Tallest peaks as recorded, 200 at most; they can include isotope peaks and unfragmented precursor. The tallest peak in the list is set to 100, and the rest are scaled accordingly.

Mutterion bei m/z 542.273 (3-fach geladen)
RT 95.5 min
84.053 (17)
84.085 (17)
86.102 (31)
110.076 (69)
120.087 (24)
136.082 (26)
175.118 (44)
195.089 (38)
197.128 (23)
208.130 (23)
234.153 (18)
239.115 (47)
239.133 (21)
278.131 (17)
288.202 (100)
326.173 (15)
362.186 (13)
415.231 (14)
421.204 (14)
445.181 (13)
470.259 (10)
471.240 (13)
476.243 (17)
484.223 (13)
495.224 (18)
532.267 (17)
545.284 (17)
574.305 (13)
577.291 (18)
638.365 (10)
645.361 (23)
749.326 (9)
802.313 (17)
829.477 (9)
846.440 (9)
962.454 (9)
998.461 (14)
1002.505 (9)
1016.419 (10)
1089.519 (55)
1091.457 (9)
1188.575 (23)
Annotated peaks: 175.118 [y1 +R], 288.202 [y2 +L], 532.267 [y4 +ED], 645.361 [y5 +I], 1002.505 [y8 +GYH], 1089.519 [y9 +S], 1188.575 [y10 +V], 239.115 [b2 +TH], 962.454 [b9-H2O], 445.181 [internal-SGYH], 471.240 [internal-IEDL]
Proposed peptide: THTPVSGYHIEDLR
Confidence: almost certain
Chemical formula: C71H109N21O23
Monoisotopic mass: 1623.8005 Da
Share of listed intensity explained: 38%
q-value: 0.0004
Protein match: Transcription termination factor Rho (rho, P56466)

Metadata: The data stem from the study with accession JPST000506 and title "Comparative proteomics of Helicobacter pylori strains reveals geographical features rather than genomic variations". Proteolysis was carried out with trypsin.